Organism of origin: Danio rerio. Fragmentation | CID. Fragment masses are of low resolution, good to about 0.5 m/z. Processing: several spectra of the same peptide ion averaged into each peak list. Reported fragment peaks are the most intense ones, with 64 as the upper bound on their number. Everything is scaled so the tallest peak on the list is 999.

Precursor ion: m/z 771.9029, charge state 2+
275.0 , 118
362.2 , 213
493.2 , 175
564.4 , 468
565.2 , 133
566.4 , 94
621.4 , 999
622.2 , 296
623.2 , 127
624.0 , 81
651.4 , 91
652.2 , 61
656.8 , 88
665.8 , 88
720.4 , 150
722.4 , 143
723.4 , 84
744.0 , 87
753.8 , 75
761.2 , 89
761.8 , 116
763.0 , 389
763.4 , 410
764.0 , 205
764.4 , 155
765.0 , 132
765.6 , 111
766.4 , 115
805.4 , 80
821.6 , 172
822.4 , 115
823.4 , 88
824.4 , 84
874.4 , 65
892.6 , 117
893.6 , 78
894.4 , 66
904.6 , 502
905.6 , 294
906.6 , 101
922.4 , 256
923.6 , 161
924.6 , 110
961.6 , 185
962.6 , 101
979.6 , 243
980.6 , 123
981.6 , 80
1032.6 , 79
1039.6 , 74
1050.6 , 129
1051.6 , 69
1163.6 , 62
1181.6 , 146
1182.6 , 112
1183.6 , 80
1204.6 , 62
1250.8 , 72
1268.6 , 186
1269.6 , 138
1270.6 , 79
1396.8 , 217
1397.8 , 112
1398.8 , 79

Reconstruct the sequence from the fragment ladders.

The uncharged mass of the precursor at m/z 771.9029 (2+) is 1541.791 Da.

y series (read from the C-terminus; start 19.018, water plus a proton):
y? 275.0: +256.0 = maybe K/Q + K/Q
y? 362.2: +87.2 = S
y? 493.2: +131.0 = M
y? 564.4: +71.2 = A
y? 621.4: +57.0 = G
y? 720.4: +99.0 = V
y? 821.6: +101.2 = T
y? 892.6: +71.0 = A
y? 1039.6: +147.0 = F
Delta mass, final y ion to intact peptide (MH+): 503.2 = a stretch of undetermined residues

b series, N-terminal residue first, counted from a proton (1.007):
b? 651.4: +650.4 = a stretch of undetermined residues
b? 722.4: +71.0 = A
b? 922.4: +200.0 = a gap that may be A + E, or C + P, or L/I + S, or T + V (this step gives no order)
b? 979.6: +57.2 = G
b? 1050.6: +71.0 = A
b? 1181.6: +131.0 = M
b? 1268.6: +87.0 = S
b? 1396.8: +128.2 = a gap that may be K/Q, or A + G (this step gives no order)
Gap between the last b ion and the whole peptide (MH+, less water): 128.0 = K/Q

Partial sequence: [503.2]FATVGAMS[128.2](K/Q).

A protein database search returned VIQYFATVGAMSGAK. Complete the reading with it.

The gap of 503.2 is VIQY, calculated 503.274.
The gap of 128.2 is GA, calculated 128.059.
Calculated mass 1541.791 Da; observed 1541.791 Da.

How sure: confident, 99%
Matched peaks:
275.0 → y3
362.2 → y4
493.2 → y5
564.4 → y6
621.4 → y7
720.4 → y8
821.6 → y9
892.6 → y10
1039.6 → y11
665.8 → y13++
651.4 → b5
722.4 → b6
922.4 → b8
979.6 → b9
1050.6 → b10
1181.6 → b11
1268.6 → b12
1396.8 → b14
874.4 → y10-H2O
805.4 → b7-H2O
904.6 → b8-H2O
961.6 → b9-H2O
1032.6 → b10-H2O
1163.6 → b11-H2O
1250.8 → b12-H2O
763.0 → p-H2O++
723.4 → b6 iso1
822.4 → y9 iso1
893.6 → y10 iso1
905.6 → b8-H2O iso1
923.6 → b8 iso1
962.6 → b9-H2O iso1
980.6 → b9 iso1
1051.6 → b10 iso1
1182.6 → b11 iso1
1269.6 → b12 iso1
1397.8 → b14 iso1